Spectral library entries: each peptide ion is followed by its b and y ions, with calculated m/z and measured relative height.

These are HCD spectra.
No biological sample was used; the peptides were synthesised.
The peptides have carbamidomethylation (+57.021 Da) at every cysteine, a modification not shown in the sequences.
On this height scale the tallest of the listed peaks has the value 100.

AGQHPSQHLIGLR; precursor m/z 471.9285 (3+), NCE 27
510.801 = 100 y9++
458.309 = 89 y4
422.196 = 50 b8++
571.393 = 49 y5
345.224 = 30 y3
579.331 = 26 y10++
478.738 = 24 b9++
394.183 = 22 b4
706.327 = 21 b7
354.729 = 17 y6++
843.386 = 14 b8
708.452 = 13 y6
462.275 = 11 y8++
175.119 = 8 y1
1020.595 = 7 y9
923.542 = 7 y8
129.066 = 5 b2
257.124 = 5 b3
671.871 = 5 y12++
836.510 = 4 y7
563.791 = 4 b11++
578.268 = 3 b6
535.281 = 3 b10++
288.203 = 2 y2
491.236 = 1 b5
353.667 = 1 b7++

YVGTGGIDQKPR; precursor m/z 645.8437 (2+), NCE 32
1028.548 = 100 y10
514.778 = 53 y10++
870.479 = 40 y8
272.172 = 31 y2
263.139 = 30 b2
528.325 = 26 y4
643.352 = 21 y5
564.312 = 19 y11++
813.458 = 14 y7
971.527 = 14 y9
320.160 = 14 b3
435.743 = 13 y8++
486.267 = 9 y9++
175.119 = 7 y1
400.267 = 7 y3
756.436 = 3 y6

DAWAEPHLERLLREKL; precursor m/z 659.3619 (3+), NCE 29
802.468 = 100 y13++
702.428 = 77 y11++
766.949 = 36 y12++
895.507 = 28 y14++
373.151 = 14 b3
444.188 = 6 b4
187.071 = 6 b2
573.230 = 2 b5
132.102 = 2 y1
653.901 = 2 y10++
585.372 = 2 y9++
464.309 = 1 y7++
260.197 = 1 y2
528.830 = 1 y8++
927.610 = 1 y7
931.026 = 1 y15++

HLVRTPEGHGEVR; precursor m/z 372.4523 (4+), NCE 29
460.251 = 100 y4
450.581 = 71 y12+++
445.746 = 64 b8++
412.886 = 52 y11+++
274.187 = 45 y2
343.186 = 31 b9+++
251.150 = 23 b2
327.670 = 21 y6++
403.230 = 20 y3
417.235 = 19 b7++
175.119 = 18 y1
299.159 = 18 y5++
405.207 = 11 b11+++
440.717 = 10 y8++
304.187 = 7 b5++
654.332 = 6 y6
350.219 = 5 b3
362.193 = 5 b10+++

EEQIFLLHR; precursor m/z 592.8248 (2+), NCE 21
685.414 = 100 y5
463.782 = 50 y7++
387.151 = 45 b3
425.262 = 42 y3
538.346 = 41 y4
312.178 = 39 y2
798.498 = 39 y6
175.119 = 22 y1
926.557 = 21 y7
500.235 = 19 b4
528.303 = 17 y8++
259.092 = 15 b2
647.304 = 13 b5
760.388 = 12 b6
1010.531 = 8 b8
873.472 = 8 b7
399.753 = 3 y6++
343.211 = 1 y5++

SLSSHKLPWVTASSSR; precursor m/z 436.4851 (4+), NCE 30
436.215 = 100 y4
507.252 = 23 y5
608.300 = 23 y6
349.183 = 13 y3
201.123 = 11 b2
518.782 = 7 b9++
175.119 = 6 y1
262.151 = 5 y2
568.317 = 4 b10++
753.425 = 3 b7
640.341 = 1 b6
618.840 = 1 b11++
654.359 = 1 b12++
707.368 = 1 y7

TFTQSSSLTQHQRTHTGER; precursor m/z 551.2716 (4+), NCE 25
651.988 = 100 y17+++
575.619 = 38 y15+++
862.925 = 27 y15++
249.123 = 19 b2
819.409 = 8 y14++
701.010 = 8 y18+++
618.305 = 7 y16+++
675.835 = 6 y11++
350.171 = 6 b3
561.282 = 5 y9++
546.608 = 5 y14+++
450.892 = 4 y11+++
625.311 = 4 y10++

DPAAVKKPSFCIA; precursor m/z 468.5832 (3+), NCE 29
284.124 = 100 b3
355.161 = 92 b4
213.087 = 53 b2
601.305 = 53 b11++
454.230 = 30 b5
203.139 = 23 y2
596.331 = 18 y11++
560.813 = 8 y10++
521.290 = 7 b10++
657.847 = 7 b12++
644.858 = 5 y12++
525.294 = 5 y9++
950.513 = 3 y8
475.760 = 3 y8++
694.323 = 3 y6
822.418 = 2 y7
582.325 = 2 b6
411.713 = 1 y7++

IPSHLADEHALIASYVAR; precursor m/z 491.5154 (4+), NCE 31
536.265 = 100 b10++
592.807 = 74 b11++
345.224 = 71 y3
595.320 = 52 y5
246.156 = 41 y2
508.288 = 38 y4
500.746 = 32 b9++
175.119 = 28 y1
649.349 = 26 b12++
666.357 = 26 y6
211.144 = 23 b2
617.323 = 17 y17+++
684.867 = 13 b13++
779.441 = 12 y7
485.925 = 10 b14+++
395.540 = 10 b11+++
254.648 = 10 y4++
728.383 = 8 b14++
892.525 = 8 y8
357.845 = 5 b10+++
615.336 = 5 y11++
435.235 = 5 b4
334.166 = 5 b9+++
734.383 = 5 b7
298.164 = 4 y5++
173.116 = 3 y3++

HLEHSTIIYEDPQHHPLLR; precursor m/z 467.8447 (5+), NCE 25
499.288 = 100 y8++
333.195 = 83 y8+++
466.253 = 61 b8++
409.711 = 59 b7++
498.340 = 40 y4
556.802 = 31 y9++
249.674 = 30 y4++
702.855 = 29 y11++
612.306 = 29 b10++
621.323 = 25 y10++
818.416 = 22 b7
635.399 = 22 y5
547.785 = 20 b9++
386.732 = 20 y6++
669.820 = 19 b11++
931.500 = 16 b8
353.169 = 15 b6++
371.537 = 14 y9+++
759.397 = 13 y12++
772.458 = 13 y6
259.130 = 12 b4++
401.287 = 8 y3
506.600 = 8 y12+++
288.203 = 6 y2
175.119 = 4 y1
302.646 = 4 b5++
450.762 = 4 y7++
705.331 = 3 b6
468.905 = 3 y11+++
517.252 = 3 b4
408.540 = 3 b10+++
251.150 = 3 b2
380.193 = 2 b3